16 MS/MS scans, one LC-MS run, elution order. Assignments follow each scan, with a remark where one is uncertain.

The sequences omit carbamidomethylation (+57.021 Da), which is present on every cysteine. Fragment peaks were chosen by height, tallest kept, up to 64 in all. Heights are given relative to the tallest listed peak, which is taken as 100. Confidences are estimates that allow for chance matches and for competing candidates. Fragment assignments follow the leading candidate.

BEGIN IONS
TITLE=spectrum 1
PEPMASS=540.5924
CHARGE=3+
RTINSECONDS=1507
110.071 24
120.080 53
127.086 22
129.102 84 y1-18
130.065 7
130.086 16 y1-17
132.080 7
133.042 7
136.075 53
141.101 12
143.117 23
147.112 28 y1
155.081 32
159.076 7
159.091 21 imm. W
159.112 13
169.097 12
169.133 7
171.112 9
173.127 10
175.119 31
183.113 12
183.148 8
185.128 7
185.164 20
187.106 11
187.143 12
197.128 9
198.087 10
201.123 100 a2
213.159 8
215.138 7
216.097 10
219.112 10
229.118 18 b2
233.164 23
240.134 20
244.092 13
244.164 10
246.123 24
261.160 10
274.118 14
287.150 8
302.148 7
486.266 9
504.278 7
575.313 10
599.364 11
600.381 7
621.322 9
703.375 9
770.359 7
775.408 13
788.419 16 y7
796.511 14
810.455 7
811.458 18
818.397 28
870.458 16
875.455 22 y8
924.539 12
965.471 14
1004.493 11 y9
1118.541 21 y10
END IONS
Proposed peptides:
* DLSWNESGEEAVRK 90%

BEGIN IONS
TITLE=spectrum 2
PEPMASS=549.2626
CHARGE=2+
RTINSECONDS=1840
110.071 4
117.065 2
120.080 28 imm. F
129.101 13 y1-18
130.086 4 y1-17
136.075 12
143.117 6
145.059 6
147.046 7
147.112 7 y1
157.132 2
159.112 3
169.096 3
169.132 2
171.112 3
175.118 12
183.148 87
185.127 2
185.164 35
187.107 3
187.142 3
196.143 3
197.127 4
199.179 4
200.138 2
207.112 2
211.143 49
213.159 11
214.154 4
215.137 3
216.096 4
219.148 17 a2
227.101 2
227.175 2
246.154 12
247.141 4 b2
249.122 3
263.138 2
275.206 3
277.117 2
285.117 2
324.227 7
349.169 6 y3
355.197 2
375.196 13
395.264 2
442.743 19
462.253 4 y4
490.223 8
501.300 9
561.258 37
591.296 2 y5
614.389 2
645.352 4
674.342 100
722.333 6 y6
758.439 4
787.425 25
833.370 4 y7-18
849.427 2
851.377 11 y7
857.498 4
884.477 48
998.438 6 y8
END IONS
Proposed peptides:
* VFEMELSDK 90%

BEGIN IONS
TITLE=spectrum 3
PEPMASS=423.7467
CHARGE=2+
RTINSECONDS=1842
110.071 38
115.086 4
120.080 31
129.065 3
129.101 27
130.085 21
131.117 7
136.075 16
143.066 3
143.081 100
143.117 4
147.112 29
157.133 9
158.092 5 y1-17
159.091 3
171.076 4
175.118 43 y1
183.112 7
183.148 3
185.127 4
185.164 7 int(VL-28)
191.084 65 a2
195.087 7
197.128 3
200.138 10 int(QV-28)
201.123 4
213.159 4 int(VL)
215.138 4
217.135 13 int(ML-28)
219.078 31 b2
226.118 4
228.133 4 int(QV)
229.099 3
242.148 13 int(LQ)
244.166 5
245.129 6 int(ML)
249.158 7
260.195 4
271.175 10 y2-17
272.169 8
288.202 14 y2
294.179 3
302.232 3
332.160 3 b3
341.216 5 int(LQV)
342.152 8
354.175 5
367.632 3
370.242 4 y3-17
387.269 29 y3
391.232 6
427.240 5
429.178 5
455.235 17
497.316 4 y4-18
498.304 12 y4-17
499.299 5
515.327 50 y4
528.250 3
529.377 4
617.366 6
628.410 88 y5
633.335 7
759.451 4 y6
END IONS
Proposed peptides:
* SMLQVLR 99%

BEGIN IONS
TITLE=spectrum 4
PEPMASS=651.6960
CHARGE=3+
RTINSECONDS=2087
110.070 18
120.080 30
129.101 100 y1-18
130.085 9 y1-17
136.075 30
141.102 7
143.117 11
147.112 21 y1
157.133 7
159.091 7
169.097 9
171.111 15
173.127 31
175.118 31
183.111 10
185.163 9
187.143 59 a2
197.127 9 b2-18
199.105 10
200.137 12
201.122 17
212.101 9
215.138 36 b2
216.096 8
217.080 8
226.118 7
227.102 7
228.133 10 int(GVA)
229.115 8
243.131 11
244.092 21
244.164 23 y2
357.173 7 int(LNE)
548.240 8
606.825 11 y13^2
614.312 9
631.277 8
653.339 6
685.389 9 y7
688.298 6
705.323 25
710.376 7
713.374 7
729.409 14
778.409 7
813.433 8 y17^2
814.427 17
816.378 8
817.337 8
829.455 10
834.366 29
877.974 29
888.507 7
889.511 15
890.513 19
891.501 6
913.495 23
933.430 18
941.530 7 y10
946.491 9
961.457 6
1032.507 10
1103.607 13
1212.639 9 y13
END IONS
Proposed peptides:
* TLLNEGLN(+0.98)GVAGKVEAAAPK 85%

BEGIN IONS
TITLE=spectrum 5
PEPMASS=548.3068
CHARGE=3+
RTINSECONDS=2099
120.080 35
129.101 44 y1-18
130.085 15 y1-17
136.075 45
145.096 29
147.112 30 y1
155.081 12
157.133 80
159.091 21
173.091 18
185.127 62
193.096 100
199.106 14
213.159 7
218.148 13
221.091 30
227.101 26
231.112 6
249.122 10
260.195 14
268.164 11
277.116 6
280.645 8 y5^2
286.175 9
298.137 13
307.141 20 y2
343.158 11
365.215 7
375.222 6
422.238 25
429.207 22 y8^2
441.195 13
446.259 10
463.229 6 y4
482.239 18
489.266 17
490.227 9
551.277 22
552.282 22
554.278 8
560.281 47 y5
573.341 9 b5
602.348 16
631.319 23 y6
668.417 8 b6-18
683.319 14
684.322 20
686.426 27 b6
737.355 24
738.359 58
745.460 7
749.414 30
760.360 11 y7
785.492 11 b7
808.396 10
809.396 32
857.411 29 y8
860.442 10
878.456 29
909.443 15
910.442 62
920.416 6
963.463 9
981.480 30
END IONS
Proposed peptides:
* KLVMTLVPEAPGVCK picked at isotope +1 99%

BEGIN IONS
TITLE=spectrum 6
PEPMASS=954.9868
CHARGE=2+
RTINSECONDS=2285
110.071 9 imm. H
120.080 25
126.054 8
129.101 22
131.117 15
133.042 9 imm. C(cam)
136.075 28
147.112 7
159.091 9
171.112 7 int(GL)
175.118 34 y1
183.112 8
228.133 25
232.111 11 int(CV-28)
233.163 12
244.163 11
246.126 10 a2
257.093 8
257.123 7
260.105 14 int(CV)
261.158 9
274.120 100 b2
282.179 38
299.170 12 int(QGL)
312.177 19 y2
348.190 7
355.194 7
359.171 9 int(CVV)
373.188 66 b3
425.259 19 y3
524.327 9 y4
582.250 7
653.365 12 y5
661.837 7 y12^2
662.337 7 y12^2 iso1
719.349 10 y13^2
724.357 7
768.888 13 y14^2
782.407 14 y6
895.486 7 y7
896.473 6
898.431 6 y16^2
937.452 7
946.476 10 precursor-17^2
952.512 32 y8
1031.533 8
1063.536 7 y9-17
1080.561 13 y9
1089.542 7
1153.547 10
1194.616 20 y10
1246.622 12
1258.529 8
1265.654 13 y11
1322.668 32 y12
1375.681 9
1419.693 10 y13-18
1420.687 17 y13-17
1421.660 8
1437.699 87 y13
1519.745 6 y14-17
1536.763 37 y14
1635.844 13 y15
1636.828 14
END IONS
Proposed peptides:
* ICVVN(+0.98)GANQGLEEVLHR 99%

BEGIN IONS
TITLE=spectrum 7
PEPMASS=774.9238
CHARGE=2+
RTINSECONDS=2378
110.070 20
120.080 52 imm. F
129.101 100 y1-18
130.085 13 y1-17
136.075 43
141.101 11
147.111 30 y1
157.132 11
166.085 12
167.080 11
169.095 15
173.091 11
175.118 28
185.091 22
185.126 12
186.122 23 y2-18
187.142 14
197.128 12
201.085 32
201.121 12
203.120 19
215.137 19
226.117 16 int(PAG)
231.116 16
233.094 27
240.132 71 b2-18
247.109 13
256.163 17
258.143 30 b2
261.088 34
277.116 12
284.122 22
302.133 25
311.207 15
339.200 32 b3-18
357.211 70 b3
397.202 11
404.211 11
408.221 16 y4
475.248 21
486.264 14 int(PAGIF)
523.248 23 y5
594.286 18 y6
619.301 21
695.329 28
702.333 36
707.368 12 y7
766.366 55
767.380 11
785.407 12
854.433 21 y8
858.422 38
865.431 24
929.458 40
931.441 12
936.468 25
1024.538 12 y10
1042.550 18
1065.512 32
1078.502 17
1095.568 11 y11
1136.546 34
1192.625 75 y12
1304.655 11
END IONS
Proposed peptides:
* EKVPAGIFLAN(+0.98)GFGK 99%

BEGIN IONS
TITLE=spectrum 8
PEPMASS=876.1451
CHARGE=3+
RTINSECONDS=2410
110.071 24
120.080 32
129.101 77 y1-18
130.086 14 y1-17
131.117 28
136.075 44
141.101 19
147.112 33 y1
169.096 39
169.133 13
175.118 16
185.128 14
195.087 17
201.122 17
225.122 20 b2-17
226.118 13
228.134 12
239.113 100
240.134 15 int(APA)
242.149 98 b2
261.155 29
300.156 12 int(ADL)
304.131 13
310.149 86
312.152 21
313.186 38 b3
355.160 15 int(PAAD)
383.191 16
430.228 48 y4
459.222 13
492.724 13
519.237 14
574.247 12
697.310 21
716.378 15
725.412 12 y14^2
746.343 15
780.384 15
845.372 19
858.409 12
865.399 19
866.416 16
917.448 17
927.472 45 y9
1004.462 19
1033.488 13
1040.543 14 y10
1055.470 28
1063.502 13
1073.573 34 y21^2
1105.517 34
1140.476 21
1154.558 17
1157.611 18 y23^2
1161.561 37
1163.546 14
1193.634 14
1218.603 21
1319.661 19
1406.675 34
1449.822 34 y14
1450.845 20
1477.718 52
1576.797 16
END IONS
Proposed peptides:
* LQAPAPAADVQDPALKLPADLTPADK 90%

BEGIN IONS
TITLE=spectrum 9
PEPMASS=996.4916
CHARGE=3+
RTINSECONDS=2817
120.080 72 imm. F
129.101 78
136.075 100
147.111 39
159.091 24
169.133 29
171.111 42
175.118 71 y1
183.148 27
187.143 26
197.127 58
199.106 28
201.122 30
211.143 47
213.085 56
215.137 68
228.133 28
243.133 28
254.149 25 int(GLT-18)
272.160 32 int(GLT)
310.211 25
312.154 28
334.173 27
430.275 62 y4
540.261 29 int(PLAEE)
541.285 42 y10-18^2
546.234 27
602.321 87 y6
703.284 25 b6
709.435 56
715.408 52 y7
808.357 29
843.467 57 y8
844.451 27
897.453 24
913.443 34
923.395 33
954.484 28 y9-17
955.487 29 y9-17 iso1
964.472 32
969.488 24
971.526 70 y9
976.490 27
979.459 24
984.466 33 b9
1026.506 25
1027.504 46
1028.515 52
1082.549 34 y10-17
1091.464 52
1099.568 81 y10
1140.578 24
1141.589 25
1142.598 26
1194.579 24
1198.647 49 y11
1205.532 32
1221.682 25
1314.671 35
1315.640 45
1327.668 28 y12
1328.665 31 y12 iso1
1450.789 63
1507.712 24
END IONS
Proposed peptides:
* EKDESNPLAEEGLTFEVQQQLGDGVVR 90%

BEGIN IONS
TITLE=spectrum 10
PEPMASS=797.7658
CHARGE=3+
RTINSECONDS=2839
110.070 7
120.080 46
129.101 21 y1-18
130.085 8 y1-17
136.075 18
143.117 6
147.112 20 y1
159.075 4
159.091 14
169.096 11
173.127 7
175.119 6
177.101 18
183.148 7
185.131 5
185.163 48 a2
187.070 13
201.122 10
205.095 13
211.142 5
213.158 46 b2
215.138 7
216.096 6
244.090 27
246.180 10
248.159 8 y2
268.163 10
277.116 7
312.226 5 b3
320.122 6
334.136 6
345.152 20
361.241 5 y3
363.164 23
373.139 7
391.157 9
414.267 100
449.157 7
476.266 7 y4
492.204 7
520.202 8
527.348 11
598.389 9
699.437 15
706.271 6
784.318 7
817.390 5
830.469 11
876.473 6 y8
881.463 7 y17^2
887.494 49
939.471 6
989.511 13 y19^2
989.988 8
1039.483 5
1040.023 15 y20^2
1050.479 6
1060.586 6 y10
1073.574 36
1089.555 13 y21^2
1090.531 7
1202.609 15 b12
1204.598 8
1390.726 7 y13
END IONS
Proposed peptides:
* VLVTTDGSNLSDKAIDTAIDLTK picked at isotope +1 99%

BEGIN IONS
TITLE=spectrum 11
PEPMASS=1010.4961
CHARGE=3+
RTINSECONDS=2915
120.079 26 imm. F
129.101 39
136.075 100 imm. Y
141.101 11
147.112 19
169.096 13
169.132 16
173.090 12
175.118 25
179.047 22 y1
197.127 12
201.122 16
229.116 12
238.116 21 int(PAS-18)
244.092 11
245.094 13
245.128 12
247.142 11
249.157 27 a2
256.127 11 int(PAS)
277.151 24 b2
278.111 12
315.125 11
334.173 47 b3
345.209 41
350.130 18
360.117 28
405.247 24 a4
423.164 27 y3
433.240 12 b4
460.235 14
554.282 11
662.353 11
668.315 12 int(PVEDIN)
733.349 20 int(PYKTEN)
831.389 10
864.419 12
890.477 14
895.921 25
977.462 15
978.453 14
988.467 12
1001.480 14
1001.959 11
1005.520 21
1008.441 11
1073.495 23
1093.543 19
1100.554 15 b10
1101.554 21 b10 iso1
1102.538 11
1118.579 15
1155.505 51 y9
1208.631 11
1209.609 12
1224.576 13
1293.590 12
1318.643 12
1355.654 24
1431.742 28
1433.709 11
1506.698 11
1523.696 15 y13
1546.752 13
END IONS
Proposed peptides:
* YIGVPVEDINYNQPASLPYKTENPFC picked at isotope +1 45%
* YIGVPVEDINYN(+0.98)QPASLPYKTENPFC 25%
* YIGVPVEDIN(+0.98)YNQPASLPYKTENPFC 10%
* YIGVPVEDINYNQ(+0.98)PASLPYKTENPFC 5%

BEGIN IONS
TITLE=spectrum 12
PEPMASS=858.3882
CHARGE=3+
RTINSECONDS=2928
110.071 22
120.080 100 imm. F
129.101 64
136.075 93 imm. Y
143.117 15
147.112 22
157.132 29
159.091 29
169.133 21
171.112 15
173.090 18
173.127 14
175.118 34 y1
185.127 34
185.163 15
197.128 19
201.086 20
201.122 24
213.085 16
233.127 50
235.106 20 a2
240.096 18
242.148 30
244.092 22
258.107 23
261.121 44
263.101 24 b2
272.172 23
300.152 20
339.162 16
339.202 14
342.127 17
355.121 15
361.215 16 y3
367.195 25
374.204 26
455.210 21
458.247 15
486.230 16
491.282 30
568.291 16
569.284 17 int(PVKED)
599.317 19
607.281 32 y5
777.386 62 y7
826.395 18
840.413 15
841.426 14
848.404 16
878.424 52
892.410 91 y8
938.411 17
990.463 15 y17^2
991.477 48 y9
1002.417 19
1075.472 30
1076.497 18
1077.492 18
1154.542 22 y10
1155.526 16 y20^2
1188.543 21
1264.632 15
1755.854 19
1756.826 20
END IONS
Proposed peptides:
* FDDTNPVKEDQEYVDGIMDSVR picked at isotope +1 90%

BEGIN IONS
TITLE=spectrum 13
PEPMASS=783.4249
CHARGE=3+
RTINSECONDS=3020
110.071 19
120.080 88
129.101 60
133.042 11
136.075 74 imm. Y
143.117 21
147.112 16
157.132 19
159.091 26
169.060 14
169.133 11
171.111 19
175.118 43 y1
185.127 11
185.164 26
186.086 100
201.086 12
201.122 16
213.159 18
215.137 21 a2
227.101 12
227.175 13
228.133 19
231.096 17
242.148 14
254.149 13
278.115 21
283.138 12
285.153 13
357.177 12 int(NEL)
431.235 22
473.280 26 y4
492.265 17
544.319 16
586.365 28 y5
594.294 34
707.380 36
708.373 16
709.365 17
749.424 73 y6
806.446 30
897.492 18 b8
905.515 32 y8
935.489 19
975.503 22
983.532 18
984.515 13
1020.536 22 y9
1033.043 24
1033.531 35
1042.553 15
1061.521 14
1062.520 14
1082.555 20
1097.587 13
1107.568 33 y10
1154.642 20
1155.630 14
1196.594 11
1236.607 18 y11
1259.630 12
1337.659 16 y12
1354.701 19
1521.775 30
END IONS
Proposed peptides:
* ELKNELLGITESDGVYLANIR picked at isotope +1 99%

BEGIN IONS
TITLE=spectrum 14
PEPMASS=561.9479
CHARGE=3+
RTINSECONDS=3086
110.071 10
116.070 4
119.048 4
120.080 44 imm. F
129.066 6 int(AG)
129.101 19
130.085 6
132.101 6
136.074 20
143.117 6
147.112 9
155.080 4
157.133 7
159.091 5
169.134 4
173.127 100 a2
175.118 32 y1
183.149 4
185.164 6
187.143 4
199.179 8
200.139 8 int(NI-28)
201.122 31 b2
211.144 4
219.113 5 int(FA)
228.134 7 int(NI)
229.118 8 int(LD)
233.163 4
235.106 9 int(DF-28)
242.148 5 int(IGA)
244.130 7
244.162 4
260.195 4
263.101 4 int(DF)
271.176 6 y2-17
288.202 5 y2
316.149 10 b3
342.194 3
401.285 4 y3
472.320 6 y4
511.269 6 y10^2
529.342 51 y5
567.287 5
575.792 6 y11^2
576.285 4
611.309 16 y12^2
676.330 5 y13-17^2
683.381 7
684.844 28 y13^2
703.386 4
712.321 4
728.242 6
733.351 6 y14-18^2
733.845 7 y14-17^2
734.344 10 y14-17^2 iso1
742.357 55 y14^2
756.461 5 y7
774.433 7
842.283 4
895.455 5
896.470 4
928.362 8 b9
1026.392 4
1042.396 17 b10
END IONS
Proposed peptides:
* SLDFAEAGDNIGALLR and a sodium ion in place of a proton (+21.982 Da), position not fixed by the fragments 90%

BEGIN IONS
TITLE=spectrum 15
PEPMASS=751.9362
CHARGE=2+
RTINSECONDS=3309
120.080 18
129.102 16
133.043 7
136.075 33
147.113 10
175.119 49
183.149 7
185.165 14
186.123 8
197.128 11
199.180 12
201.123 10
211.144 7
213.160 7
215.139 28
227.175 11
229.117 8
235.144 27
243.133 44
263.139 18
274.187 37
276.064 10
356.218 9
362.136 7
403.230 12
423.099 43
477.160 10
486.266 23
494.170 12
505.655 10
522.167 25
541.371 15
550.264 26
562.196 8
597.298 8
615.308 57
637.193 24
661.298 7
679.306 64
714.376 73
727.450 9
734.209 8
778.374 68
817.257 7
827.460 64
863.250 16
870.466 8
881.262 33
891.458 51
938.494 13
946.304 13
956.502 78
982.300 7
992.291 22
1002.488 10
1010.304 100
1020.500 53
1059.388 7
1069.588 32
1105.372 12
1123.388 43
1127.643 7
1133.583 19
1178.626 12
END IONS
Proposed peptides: no peptide assigned

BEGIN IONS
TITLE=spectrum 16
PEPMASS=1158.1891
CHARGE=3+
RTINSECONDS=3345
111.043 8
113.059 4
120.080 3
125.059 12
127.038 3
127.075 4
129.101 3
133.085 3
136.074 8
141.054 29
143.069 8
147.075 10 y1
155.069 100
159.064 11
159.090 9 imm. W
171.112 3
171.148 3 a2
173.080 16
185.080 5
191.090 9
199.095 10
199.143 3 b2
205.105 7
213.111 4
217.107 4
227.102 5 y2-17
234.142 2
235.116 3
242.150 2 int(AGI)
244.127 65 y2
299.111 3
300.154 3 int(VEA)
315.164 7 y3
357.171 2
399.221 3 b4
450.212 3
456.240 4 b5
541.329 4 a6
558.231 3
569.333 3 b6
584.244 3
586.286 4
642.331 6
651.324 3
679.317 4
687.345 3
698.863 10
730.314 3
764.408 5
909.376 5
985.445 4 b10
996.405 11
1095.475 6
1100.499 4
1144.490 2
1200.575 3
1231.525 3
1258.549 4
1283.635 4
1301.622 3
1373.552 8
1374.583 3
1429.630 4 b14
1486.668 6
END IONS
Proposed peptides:
* VVEAGIN(+0.98)GDETLDDIVADWNAAWDAAVDACAPQ 85%

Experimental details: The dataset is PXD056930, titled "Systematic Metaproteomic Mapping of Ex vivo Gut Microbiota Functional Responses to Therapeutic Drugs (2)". Ex vivo fecal microbiota cultured with drugs; proteins trypsin-digested; label-free nanoLC-MS/MS on C18 tip column, 1 h gradient, Orbitrap Exploris 480, DDA top-15 HCD. Experimental condition: organism: human gut metagenome; material: feces (ex vivo cultured gut microbiota). Proteins were subjected to digestion with trypsin. Data were collected with HCD fragmentation on Orbitrap Exploris 480.